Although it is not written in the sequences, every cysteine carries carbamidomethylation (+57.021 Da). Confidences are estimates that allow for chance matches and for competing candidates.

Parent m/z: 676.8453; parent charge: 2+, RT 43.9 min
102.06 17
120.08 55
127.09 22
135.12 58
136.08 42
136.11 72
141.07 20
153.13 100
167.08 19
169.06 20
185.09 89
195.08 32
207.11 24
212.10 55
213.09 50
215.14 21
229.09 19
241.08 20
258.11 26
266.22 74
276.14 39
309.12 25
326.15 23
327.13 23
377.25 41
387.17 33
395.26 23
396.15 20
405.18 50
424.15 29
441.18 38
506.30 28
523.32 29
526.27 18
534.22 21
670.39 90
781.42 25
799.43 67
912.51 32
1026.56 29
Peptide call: DPNNLEFQEIK[+6.0201] (prob. 99%)
PTMs: a heavy SILAC label on K11
Elemental formula: C53[13C]6H91N15O21
Bond coverage: 9 of 10
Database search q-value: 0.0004
Source protein: Sucrase-isomaltase, intestinal (Mgam, A0A571BF69)
Protein's organism: Mus musculus
Observed mass: 1351.676 Da
Interpreted peaks:
102.06 17 imm(E)
120.08 55 imm(F)
127.09 22 ?
135.12 58 y1-H2O
136.08 42 ?
136.11 72 y1-NH3
141.07 20 ?
153.13 100 y1
167.08 19 ?
169.06 20 ?
185.09 89 a2
195.08 32 b2-H2O
207.11 24 ?
212.10 55 internal PN
213.09 50 b2
215.14 21 ?
229.09 19 internal NN
241.08 20 ?
258.11 26 internal QE
266.22 74 y2
276.14 39 internal FQ
309.12 25 b3-H2O
326.15 23 internal PNN
327.13 23 b3
377.25 41 y3-H2O
387.17 33 internal EFQ-H2O
395.26 23 y3
396.15 20 ?
405.18 50 internal EFQ
424.15 29 b4-NH3
441.18 38 b4
506.30 28 y4-NH3
523.32 29 y4
526.27 18 ?
534.22 21 internal EFQE
670.39 90 y5
781.42 25 y6-H2O
799.43 67 y6
912.51 32 ?
1026.56 29 y8

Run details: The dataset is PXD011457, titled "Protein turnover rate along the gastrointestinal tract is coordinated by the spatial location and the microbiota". Taxon: Mus musculus. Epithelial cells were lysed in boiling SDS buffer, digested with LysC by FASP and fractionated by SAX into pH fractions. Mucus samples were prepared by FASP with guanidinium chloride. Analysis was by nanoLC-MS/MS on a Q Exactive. Fragmented by HCD.